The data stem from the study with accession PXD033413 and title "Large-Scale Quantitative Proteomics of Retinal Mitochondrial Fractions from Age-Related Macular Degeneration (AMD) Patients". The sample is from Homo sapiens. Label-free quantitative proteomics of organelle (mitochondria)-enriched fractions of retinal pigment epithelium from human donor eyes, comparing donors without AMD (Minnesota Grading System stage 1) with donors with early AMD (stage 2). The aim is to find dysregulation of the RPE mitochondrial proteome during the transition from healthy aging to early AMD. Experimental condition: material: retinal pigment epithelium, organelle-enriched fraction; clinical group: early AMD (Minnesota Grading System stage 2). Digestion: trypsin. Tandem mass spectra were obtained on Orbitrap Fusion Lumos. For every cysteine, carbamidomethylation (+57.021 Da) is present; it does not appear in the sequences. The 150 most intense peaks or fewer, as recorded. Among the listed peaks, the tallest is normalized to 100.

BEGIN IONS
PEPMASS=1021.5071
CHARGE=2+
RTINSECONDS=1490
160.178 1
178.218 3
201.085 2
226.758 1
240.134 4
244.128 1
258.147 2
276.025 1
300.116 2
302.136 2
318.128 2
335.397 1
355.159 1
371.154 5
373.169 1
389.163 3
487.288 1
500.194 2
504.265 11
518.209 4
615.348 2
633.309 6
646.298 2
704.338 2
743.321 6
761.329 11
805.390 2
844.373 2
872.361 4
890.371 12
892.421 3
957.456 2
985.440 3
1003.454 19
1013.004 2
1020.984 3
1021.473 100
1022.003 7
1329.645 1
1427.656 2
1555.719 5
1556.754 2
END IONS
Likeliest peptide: KETKPEPMEEDLPENKK
Chance of being right: 0.90
Modifications: none; Theoretical neutral mass: 2041.0038 Da; Intensity explained: 9%; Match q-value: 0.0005; Species: Homo sapiens; Precursor neutral mass: 2041.000 Da
Assignments: y5 (615.35), y11 (1329.65), y13 +PE (1555.72), y16^2+ +ETK (957.46), b2 +KE (258.15), b4 +TK (487.29), b12 (1427.66), b2-H2O (240.13), parent-NH3^2+ (1013.00)